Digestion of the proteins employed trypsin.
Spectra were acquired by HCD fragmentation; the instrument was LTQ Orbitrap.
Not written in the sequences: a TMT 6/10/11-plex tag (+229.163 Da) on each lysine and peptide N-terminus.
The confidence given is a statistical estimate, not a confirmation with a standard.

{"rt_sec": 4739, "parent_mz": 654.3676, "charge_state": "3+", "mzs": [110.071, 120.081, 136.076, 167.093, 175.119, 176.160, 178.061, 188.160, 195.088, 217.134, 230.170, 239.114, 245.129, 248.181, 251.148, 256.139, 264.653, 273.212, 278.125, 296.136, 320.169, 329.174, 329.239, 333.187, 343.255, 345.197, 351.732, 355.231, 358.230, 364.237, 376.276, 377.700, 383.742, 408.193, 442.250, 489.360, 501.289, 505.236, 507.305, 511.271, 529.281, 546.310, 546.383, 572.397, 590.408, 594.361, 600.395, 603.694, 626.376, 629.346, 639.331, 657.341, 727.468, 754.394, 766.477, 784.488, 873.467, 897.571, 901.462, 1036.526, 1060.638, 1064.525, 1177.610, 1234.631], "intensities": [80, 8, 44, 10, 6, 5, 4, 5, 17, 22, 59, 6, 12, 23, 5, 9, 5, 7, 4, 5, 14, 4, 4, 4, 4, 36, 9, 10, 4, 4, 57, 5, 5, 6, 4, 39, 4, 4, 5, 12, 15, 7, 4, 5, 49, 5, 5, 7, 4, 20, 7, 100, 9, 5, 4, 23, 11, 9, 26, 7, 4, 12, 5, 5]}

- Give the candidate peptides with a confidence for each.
  DPSQPFYLGHTIK
Reliability: 0.99

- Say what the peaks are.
  110.071	imm H
120.081	imm F
136.076	imm Y
167.093	internal GH-CO
195.088	internal GH
217.134	internal PF-CO
230.170	intact tag
239.114	internal HT
245.129	internal PF
278.125	internal GHT-H2O
296.136	internal GHT
345.197	b1+
355.231	y4-H2O++
364.237	y4++
376.276	y1+
383.742	y5-H2O++
408.193	internal PFY
442.250	b2+
489.360	y2+
501.289	a3+
511.271	b3-H2O+
529.281	b3+
572.397	y3-H2O+
590.408	y3+
629.346	a4+
639.331	b4-H2O+
657.341	b4+
727.468	y4+
754.394	b5+
766.477	y5-H2O+
784.488	y5+
873.467	a6+
897.571	y6+
901.462	b6+
1036.526	a7+
1060.638	y7+
1064.525	b7+
1177.610	b8+
1234.631	b9+

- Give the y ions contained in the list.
  y1, y2, y3, y4, y5, y6 and y7.

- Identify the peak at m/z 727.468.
  Assignment for m/z 727.468: y4+, i.e. the last 4 residues (HTIK), charge 1+.

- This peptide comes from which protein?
  C1GALT1-specific chaperone 1 (C1GALT1C1, Q96EU7), residues 162 to 174.

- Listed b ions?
  b1, b2, b3, b4, b5, b6, b7, b8 and b9.